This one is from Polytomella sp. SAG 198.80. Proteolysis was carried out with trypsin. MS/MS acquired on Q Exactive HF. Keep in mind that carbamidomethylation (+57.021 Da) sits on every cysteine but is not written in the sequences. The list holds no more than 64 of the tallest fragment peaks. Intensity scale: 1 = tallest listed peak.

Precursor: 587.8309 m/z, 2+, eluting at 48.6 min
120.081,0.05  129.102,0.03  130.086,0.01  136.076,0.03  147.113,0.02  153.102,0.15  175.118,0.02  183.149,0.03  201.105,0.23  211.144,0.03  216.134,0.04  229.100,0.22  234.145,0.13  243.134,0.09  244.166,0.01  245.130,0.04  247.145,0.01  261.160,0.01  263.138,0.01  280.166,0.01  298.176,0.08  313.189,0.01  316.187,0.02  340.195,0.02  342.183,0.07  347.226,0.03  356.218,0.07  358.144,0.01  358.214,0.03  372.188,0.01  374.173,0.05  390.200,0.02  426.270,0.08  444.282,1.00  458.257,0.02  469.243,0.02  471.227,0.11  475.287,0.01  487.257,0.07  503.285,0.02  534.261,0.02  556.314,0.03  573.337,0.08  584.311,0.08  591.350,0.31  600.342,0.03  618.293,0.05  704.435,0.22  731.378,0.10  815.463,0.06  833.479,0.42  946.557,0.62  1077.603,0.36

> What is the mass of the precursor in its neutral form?
Mass (neutral) 1173.647 Da, computed as (m/z − 1.00728) × 2.

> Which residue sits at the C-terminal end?
K, lysine.

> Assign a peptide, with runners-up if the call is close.
- PMIELFPLSK	99%

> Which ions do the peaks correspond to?
120.081  imm. F
129.102  y1-H2O
130.086  y1-NH3
147.113  y1
183.149  int. PL-CO
201.105  a2
211.144  int. PL
216.134  y2-H2O
229.100  b2
234.145  y2
243.134  int. IE
245.130  int. MI
261.160  int. LF
280.166  int. PLS-H2O
298.176  int. PLS
342.183  b3
347.226  y3
356.218  int. IEL
358.214  int. LFP
372.188  int. ELF-H2O
374.173  int. MIE
390.200  int. ELF
426.270  y4-H2O
444.282  y4
471.227  b4
487.257  int. MIEL
503.285  int. IELF
556.314  a5
573.337  y5-H2O
584.311  b5
591.350  y5
704.435  y6
731.378  b6
815.463  y7-H2O
833.479  y7
946.557  y8
1077.603  y9

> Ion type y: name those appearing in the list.
y1, y2, y3, y4, y5, y6, y7, y8 and y9.